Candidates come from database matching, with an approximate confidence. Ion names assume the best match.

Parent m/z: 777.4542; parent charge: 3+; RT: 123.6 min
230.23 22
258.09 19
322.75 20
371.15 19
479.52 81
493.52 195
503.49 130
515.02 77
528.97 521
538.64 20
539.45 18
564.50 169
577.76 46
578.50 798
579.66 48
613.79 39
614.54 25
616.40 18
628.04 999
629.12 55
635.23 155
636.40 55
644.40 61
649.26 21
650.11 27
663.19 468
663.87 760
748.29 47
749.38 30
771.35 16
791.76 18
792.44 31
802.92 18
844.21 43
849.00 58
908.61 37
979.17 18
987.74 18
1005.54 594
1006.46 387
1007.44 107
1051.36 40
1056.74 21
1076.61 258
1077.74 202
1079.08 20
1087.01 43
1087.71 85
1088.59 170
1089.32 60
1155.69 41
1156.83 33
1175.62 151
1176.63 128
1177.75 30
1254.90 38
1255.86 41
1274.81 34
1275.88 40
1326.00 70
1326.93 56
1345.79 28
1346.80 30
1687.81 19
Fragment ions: 635.23 y5, 748.29 y6 +L, 908.61 y7 +C[Carbamidomethyl], 1005.54 y8 +P, 503.49 y8^2, 1076.61 y9 +A, 1175.62 y10 +V, 1274.81 y11 +V, 1345.79 y12 +A, 844.21 y15^2 +PPF, 644.40 b2 +[TMT6plex]-GK[TMT6plex], 493.52 b5^2 +PPF, 1056.74 b6 +A, 528.97 b6^2, 1155.69 b7 +V, 578.50 b7^2, 1254.90 b8 +V, 628.04 b8^2, 1326.00 b9 +A, 663.87 b9^2, 636.40 y5+i, 749.38 y6+i, 1006.46 y8+i, 1077.74 y9+i, 1156.83 b7+i, 1176.63 y10+i, 1326.93 b9+i
Proposed peptide: [TMT6plex]-GK[TMT6plex]PPFAVVAPC[Carbamidomethyl]LPYLSR
Match confidence: 99%
Next best: n/a
Monoisotopic mass: 2329.3386 Da; Error: +0.9 ppm; Intensity explained: 74%; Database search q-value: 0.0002; From protein: Importin subunit alpha (PAPYR_148, A0ABQ8UV00); Neutral mass: 2329.341 Da; Order taken from the database: G1-K2, P3-F5, P13-R17

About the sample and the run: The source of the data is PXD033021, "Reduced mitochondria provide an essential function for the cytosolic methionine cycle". The material is from Paratrimastix pyriformis. Conditions of this sample: material: cells; tmt channels: differential centrifugation subcellular fractions (LOPIT). Peptides were produced with trypsin as the protease. MS2 spectra: CID, acquired on Orbitrap Fusion. Fragment masses are of low resolution, good to about 0.5 m/z.